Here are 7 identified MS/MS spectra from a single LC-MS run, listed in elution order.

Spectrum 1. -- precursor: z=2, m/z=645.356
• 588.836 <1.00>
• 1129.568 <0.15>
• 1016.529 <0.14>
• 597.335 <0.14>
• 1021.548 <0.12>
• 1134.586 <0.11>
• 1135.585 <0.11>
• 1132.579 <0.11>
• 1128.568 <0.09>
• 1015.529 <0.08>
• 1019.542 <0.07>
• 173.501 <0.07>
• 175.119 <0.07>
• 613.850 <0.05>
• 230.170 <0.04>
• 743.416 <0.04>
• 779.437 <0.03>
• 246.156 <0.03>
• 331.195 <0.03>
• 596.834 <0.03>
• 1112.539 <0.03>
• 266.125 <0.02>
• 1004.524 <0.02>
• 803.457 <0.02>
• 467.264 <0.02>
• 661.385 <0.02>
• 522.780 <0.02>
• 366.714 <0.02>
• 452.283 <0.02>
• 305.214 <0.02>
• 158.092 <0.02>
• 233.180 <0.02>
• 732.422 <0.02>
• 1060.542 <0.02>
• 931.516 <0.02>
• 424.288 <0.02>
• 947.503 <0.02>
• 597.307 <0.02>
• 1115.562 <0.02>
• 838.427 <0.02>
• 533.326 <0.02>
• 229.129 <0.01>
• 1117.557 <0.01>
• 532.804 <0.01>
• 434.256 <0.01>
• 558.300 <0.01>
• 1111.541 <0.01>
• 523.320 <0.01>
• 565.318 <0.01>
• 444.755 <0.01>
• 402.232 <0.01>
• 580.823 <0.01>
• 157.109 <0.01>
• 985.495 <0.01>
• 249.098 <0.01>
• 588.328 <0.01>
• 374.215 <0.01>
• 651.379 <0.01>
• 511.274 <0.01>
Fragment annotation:
ion	m/z
y1	175.12
y2	246.16
y3	374.22
y4	511.27
y7	838.43
b1	452.28
b2	523.32
b3	651.38
b4	779.44
b6++	522.78
b7++	558.30
y1-H2O	157.11
y1-NH3	158.09
y2-NH3	229.13
a1	424.29
tag ion	305.21
Hits: {"[+304.2071]-FAQQHQAR": "90%"}
Bond coverage: 7 of 7 | From protein: NADH dehydrogenase [ubiquinone] flavoprotein 1, mitochondrial (Ndufv1, A0A8I6ALF5) | Position in protein: 453-460

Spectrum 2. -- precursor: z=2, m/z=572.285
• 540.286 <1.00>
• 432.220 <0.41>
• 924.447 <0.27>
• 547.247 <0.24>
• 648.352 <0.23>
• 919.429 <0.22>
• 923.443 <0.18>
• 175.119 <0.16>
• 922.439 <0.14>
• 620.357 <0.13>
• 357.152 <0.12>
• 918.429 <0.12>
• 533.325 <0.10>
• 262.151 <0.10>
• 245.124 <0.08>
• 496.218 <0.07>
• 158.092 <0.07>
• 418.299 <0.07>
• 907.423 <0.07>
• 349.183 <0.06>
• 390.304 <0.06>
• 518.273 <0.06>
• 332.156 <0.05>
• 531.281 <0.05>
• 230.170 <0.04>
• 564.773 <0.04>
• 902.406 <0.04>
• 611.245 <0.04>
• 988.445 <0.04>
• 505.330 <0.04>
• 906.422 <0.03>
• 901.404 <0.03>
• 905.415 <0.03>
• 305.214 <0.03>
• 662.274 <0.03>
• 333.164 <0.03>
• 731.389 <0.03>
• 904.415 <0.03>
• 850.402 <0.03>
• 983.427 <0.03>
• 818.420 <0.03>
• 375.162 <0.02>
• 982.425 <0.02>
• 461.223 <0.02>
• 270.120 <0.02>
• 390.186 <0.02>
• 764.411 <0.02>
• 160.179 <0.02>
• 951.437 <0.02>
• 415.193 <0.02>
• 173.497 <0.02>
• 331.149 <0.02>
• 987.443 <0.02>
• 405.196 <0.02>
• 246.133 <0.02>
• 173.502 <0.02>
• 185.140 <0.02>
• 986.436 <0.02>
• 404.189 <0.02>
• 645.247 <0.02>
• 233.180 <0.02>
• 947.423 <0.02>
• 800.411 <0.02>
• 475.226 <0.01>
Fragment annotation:
ion	m/z
y1	175.12
y2	262.15
y3	349.18
y4	496.22
y5	611.25
b1	418.30
b2	533.33
b3	648.35
y1-NH3	158.09
y2-NH3	245.12
y3-NH3	332.16
y4-CH4SO	432.22
y5-CH4SO	547.25
y6-CH4SO	662.27
b4-CH4SO	731.39
b5-CH4SO	818.42
b6-H2O	951.44
a1	390.30
a2	505.33
a3	620.36
parent-CH4SO++	540.29
tag ion	305.21
Hits: {"[+304.2071]-IDDM[+15.9949]SSR": "99%"}
Bond coverage: 6 of 6 | From protein: Heat shock factor-binding protein 1 (Hsbp1, Q8K3X8) | Position in protein: 38-44

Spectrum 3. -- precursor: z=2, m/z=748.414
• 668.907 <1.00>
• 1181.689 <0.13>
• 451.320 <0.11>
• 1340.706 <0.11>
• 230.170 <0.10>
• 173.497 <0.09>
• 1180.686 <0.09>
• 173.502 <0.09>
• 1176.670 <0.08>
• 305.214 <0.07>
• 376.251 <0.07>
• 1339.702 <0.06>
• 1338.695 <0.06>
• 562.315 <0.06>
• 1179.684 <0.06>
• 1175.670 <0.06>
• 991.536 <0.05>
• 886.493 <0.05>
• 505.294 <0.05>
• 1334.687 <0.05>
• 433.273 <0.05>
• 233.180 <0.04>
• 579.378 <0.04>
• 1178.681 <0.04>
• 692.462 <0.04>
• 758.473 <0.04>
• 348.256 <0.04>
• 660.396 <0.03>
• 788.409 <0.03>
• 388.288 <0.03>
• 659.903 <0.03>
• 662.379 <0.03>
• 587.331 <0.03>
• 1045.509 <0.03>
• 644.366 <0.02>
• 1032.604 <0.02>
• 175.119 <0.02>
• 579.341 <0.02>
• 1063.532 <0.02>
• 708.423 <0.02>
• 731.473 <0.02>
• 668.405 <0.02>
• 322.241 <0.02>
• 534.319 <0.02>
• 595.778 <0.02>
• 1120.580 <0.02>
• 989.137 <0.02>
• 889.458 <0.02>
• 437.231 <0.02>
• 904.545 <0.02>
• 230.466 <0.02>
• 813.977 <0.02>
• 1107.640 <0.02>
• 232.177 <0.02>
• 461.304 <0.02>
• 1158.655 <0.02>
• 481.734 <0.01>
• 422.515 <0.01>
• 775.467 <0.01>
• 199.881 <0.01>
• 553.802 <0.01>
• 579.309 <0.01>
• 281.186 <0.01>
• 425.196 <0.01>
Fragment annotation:
ion	m/z
y1	451.32
y2	579.38
y3	708.42
y6	991.54
y7	1120.58
b1	376.25
b2	505.29
b3	562.32
b5	788.41
b7	1045.51
a1	348.26
a3	534.32
tag ion	305.21
Hits: {"[+304.2071]-AEGPEEQK[+304.2071]": "99%"}
Bond coverage: 6 of 7

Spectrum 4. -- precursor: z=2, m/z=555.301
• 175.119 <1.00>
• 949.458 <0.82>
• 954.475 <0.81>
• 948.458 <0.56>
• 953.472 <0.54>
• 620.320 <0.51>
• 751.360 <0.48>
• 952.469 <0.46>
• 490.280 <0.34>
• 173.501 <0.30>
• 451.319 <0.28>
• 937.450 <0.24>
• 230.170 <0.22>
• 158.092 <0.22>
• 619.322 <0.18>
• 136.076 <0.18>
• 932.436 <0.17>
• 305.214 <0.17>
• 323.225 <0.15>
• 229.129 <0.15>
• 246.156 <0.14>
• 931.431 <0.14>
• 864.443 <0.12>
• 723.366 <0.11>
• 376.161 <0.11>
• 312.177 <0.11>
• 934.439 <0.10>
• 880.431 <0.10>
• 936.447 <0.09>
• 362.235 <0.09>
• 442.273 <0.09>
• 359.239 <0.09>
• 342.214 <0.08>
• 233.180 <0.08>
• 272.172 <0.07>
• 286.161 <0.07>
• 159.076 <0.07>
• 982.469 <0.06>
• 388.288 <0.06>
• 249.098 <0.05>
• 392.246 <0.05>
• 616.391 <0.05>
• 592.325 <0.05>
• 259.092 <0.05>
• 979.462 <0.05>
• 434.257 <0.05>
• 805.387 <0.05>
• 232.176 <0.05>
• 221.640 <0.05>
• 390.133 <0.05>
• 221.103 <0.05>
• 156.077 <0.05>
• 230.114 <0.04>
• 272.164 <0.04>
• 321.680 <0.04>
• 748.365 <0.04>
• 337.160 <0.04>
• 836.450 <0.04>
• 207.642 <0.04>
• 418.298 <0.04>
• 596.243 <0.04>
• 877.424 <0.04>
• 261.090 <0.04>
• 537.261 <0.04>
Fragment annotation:
ion	m/z
y1	175.12
y2	246.16
y3	359.24
y4	490.28
y5	619.32
y6	748.37
b1	362.24
b3	620.32
b4	751.36
b5	864.44
y1-NH3	158.09
y2-NH3	229.13
y3-NH3	342.21
a3	592.33
a4	723.37
a5	836.45
internal EEM	390.13
tag ion	305.21
Hits: {"[+304.2071]-GEEMIAR": "99%"}
Bond coverage: 6 of 6

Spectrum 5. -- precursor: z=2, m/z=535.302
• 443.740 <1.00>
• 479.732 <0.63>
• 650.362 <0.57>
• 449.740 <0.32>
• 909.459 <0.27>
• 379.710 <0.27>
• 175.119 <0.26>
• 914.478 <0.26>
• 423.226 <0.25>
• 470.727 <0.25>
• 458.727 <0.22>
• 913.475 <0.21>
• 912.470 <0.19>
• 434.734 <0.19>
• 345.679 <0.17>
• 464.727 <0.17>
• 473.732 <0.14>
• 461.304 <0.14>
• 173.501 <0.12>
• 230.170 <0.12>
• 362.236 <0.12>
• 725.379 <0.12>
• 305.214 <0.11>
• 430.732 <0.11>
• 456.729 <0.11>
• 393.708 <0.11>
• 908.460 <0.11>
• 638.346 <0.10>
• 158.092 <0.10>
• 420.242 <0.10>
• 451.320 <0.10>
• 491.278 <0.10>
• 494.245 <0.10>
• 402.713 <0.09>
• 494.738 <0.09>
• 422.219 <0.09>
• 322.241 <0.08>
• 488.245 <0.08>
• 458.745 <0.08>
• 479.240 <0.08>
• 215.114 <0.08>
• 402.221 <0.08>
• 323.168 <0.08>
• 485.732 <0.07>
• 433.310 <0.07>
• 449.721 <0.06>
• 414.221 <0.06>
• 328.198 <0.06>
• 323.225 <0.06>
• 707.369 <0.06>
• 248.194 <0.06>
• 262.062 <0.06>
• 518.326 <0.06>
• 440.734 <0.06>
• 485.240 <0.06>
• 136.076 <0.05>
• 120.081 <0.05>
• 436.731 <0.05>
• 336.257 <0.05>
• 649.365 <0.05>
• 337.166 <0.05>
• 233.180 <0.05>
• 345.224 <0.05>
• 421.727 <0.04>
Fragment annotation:
ion	m/z
y1	175.12
y3	345.22
y6	650.36
b1	420.24
b2	491.28
b3	638.35
b4	725.38
y1-NH3	158.09
y2-NH3	215.11
y3-NH3	328.20
b4-H2O	707.37
imm. F	120.08
tag ion	305.21
Hits: {"[+304.2071]-DAFSLGR": "98%"}
Bond coverage: 5 of 6 | From protein: Bridge-like lipid transfer protein family member 3A (Bltp3a, A0A8I5ZTR4) | Position in protein: 1043-1049

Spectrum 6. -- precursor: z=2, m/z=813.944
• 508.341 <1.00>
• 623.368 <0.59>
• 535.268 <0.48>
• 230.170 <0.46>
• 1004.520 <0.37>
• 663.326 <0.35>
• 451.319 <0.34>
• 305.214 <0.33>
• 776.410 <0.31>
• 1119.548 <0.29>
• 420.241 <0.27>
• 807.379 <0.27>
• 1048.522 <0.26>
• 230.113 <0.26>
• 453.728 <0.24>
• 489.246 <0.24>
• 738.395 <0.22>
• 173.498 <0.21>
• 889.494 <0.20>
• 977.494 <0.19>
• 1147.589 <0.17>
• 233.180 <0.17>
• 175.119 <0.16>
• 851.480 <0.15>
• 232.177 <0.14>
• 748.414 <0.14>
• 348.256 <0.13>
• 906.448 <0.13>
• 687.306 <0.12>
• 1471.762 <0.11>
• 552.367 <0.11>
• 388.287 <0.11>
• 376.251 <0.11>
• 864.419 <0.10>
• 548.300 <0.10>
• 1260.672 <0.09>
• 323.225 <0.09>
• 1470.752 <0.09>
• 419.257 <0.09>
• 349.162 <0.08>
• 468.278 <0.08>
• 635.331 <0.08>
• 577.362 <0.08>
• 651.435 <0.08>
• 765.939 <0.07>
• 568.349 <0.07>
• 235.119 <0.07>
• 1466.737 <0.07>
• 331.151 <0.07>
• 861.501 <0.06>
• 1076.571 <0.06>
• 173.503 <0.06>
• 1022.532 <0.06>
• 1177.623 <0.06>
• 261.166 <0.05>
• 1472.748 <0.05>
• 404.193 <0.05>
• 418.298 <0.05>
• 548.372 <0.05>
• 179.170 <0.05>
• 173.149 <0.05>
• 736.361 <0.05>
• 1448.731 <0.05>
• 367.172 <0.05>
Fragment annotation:
ion	m/z
y1	451.32
y2	508.34
y3	623.37
y4	738.40
y5	851.48
b1	420.24
b2	535.27
b3	663.33
b4	776.41
b5	889.49
b6	1004.52
b7	1119.55
a3	635.33
a4	748.41
a5	861.50
tag ion	305.21
Hits: {"[+304.2071]-DDQLLDDGK[+304.2071]": "99%"}
Bond coverage: 8 of 8
Probable second peptide in the scan: [+304.2071]-AC[+57.0215]AEQIVTK[+304.2071]/2 at m/z 814.47, with y2 552.37, y3 651.44, b4 736.36, b5 864.42, b7 1076.57, b8 1177.62

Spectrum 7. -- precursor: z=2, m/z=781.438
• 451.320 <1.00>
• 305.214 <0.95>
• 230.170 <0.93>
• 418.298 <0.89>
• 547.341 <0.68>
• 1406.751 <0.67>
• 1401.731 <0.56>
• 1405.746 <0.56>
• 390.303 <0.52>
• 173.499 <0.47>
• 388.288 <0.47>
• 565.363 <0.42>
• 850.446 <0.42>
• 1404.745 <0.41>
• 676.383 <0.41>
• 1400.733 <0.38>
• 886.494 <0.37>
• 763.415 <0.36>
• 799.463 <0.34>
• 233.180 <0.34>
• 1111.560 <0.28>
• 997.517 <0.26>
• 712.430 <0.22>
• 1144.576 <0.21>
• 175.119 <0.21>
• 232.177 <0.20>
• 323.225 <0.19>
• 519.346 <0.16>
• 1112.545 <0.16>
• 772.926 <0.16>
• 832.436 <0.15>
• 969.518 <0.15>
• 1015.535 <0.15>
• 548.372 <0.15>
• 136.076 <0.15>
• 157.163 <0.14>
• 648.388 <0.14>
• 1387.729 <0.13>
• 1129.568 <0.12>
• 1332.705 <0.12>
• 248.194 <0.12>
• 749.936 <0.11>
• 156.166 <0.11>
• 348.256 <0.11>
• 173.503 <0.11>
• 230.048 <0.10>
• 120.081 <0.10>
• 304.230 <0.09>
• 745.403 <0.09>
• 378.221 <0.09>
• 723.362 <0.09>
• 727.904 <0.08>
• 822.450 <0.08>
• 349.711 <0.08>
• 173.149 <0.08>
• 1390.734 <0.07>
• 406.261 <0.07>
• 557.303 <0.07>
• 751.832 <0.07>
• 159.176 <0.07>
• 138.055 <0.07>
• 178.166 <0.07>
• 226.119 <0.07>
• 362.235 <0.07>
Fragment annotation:
ion	m/z
y1	451.32
y2	565.36
y3	712.43
y4	799.46
y5	886.49
y6	1015.54
y7	1144.58
b1	418.30
b2	547.34
b3	676.38
b4	763.42
b5	850.45
b6	997.52
b7	1111.56
b4-H2O	745.40
b5-H2O	832.44
a1	390.30
a2	519.35
a3	648.39
a5	822.45
a6	969.52
parent-NH3++	772.93
imm. F	120.08
tag ion	305.21
Hits: {"[+304.2071]-LEESSFNK[+304.2071]": "99%"}
Bond coverage: 7 of 7 | From protein: Ras GTPase-activating protein 2 (Rasa2, Q63713) | Position in protein: 662-669

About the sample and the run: In terms of species, the sample is from Rattus norvegicus. Sample conditions: material: whole brain. The proteins had been digested by trypsin. Spectra were acquired by HCD fragmentation; the instrument was Orbitrap Fusion.